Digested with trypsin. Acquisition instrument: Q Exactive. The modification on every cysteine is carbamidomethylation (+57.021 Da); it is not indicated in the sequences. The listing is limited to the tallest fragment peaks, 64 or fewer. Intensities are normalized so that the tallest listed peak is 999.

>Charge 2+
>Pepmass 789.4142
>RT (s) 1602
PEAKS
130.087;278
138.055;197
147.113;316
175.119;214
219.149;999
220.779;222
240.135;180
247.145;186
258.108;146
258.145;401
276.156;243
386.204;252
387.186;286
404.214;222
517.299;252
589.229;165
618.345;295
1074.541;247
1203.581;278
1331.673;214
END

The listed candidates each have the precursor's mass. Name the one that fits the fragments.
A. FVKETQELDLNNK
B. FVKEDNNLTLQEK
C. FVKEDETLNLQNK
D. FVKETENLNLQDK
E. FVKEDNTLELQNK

B: FVKEDNNLTLQEK. Matched b and y ions: 5 for A, 9 for B, 5 for C, 5 for D and 5 for E.

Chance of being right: 99%
Fragment matches:
- y1-NH3, 130.09
- y1, 147.11
- a2, 219.15
- b2, 247.15
- internal QE, 258.11
- y2-H2O, 258.15
- y2, 276.16
- y3-H2O, 386.20
- y3-NH3, 387.19
- y3, 404.21
- y4, 517.30
- y5, 618.35
- y9, 1074.54
- y10, 1203.58
- y11, 1331.67